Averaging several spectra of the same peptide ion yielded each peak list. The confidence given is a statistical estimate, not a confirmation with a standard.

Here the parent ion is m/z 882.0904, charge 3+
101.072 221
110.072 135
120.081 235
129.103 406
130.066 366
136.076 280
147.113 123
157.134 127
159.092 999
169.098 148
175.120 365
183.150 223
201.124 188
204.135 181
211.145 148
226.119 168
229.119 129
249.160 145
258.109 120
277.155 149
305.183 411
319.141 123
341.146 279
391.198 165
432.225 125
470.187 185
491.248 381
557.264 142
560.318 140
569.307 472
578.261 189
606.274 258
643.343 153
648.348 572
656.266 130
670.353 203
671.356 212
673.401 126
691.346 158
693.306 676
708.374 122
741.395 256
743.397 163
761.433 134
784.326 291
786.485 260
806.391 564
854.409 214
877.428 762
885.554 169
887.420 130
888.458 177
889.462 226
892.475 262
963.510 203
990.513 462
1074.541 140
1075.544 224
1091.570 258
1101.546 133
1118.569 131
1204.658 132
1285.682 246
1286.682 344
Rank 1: IYNFGLYPAGDEWQLALSDGETGK (99%)
Theoretical neutral mass: 2643.2493 Da; Share of listed intensity explained: 55%; Bond coverage: 14 of 23; Stretches of unproven order: I1-Y2, F4-L6, P8-W13, G20-E21
Annotated peaks:
101.072 221 imm(Q)
110.072 135 n/a
120.081 235 imm(F)
129.103 406 y1-H2O+
130.066 366 n/a
136.076 280 imm(Y)
147.113 123 y1+
157.134 127 n/a
159.092 999 imm(W)
169.098 148 internal PA
175.120 365 n/a
183.150 223 n/a
201.124 188 internal LS
204.135 181 y2+
211.145 148 n/a
226.119 168 internal PAG
229.119 129 n/a
249.160 145 a2+
258.109 120 n/a
277.155 149 b2+
305.183 411 y3+
319.141 123 internal NFG
341.146 279 internal PAGD
391.198 165 b3+
432.225 125 internal NFGL
470.187 185 internal PAGDE
491.248 381 y5+
557.264 142 n/a
560.318 140 n/a
569.307 472 n/a
578.261 189 b5-NH3+
606.274 258 y6+
643.343 153 n/a
648.348 572 n/a
656.266 130 internal PAGDEW
670.353 203 n/a
671.356 212 n/a
673.401 126 n/a
691.346 158 b6-NH3+
693.306 676 y7+
708.374 122 b6+
741.395 256 n/a
743.397 163 n/a
761.433 134 n/a
784.326 291 n/a
786.485 260 n/a
806.391 564 y8+
854.409 214 b7-NH3+
877.428 762 y9+
885.554 169 n/a
887.420 130 y17++
888.458 177 n/a
889.462 226 n/a
892.475 262 n/a
963.510 203 n/a
990.513 462 y10+
1074.541 140 n/a
1075.544 224 n/a
1091.570 258 n/a
1101.546 133 y11-NH3+
1118.569 131 y11+
1204.658 132 n/a
1285.682 246 n/a
1286.682 344 n/a

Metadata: The sample was obtained from Escherichia coli. How were the ions fragmented? By HCD.